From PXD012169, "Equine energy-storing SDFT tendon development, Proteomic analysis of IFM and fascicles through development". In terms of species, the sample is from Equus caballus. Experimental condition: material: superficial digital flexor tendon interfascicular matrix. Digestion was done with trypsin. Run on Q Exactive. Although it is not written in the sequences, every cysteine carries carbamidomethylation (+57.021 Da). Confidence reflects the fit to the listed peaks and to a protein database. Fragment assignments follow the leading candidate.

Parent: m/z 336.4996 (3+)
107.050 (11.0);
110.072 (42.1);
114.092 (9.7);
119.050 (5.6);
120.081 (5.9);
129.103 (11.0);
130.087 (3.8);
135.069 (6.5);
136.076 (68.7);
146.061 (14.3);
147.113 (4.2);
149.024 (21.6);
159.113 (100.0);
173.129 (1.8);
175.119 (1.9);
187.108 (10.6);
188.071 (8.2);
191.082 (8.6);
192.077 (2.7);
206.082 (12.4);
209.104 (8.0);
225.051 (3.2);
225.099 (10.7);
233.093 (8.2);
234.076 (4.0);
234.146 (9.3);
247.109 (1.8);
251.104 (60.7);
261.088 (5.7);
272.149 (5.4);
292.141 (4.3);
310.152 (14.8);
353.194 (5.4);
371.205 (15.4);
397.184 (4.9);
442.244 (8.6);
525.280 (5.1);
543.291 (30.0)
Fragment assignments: 147.11 y(1) +K, 234.15 y(2) +S, 371.21 y(3) +H, 442.24 y(4) +A, 543.29 y(5) +T, 272.15 y(5)^2+, 129.10 y(1)-H2O, 130.09 y(1)-NH3, 353.19 y(3)-H2O, 525.28 y(5)-H2O, 261.09 b(2)-H2O, 251.10 a(2), 159.11 internal-SV-CO, 187.11 internal-SV, 209.10 internal-AH, 225.10 internal-HS, 292.14 internal-TAH-H2O, 310.15 internal-TAH, 397.18 internal-TAHS, 110.07 immonium H, 136.08 immonium Y
Plausible peptides:
#1 DYSVTAHSK	99%
Molecular formula: C43H66N12O16 | Precursor error: +4.9 ppm | Explained intensity: 77% | Neutral mass: 1006.477 Da | Order not fixed by the main ion series: D1-V4